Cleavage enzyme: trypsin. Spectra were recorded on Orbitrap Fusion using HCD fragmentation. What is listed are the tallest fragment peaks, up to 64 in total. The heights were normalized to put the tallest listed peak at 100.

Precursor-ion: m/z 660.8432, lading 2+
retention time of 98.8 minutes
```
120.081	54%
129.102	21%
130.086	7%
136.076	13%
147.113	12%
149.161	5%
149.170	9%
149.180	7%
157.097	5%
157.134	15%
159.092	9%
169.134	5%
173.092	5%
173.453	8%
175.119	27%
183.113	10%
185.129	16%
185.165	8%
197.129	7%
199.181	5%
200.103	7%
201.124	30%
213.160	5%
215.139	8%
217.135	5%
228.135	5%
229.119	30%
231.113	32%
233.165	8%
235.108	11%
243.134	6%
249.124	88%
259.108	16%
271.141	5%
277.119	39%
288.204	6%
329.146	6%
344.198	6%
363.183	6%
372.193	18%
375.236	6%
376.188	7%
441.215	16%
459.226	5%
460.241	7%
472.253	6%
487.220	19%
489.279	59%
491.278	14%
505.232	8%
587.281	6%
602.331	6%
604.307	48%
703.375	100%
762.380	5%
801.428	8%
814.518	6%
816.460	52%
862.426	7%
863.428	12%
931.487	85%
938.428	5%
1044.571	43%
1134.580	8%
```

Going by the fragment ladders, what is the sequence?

For precursor m/z 660.8432 and charge 2+: neutral mass 1319.672 Da.

We read the y series from the C-terminus, starting from water plus a proton (19.018):
y1 175.119: +156.101 = R
y2 288.204: +113.085 = L/I
y3 375.236: +87.032 = S
y4 489.279: +114.043 = N
y5 604.307: +115.028 = D
y6 703.375: +99.068 = V
y7 816.460: +113.085 = L/I
y8 931.487: +115.027 = D
y9 1044.571: +113.084 = L/I
Subtracting the last y ion from MH+: 276.11 = a gap that could be E + F

b ladder, starting at 1.007 for a proton, read from the N-terminus:
b2 277.119: +276.112 = a gap that could be E + F
b4 505.232: +228.113 = a gap that could be D + L/I, or E + V, or M + P

Combined: (276.112 Da)LDLVDNSLR. These steps give only the mass of each gap. L stands for leucine or isoleucine, which have the same mass.

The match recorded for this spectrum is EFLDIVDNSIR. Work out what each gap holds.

276.112 = EF (calculated 276.111)
Total: 1319.672 Da calculated, 1319.672 Da from the precursor.

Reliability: 99%
Peak labels: 175.119 (y_1+ +R), 288.204 (y_2+ +I), 375.236 (y_3+ +S), 489.279 (y_4+ +N), 604.307 (y_5+ +D), 703.375 (y_6+ +V), 816.460 (y_7+ +I), 931.487 (y_8+ +D), 1044.571 (y_9+ +L), 277.119 (b_2+ +EF), 505.232 (b_4+ +LD), 472.253 (y_4-NH3+), 587.281 (y_5-NH3+), 259.108 (b_2-H2O+), 372.193 (b_3-H2O+), 487.220 (b_4-H2O+), 249.124 (a_2+), 183.113 (internal SI-H2O), 185.165 (internal IV-CO), 201.124 (internal SI), 213.160 (internal IV), 229.119 (internal LD), 329.146 (internal VDN), 376.188 (internal FLD), 120.081 (Imm-F)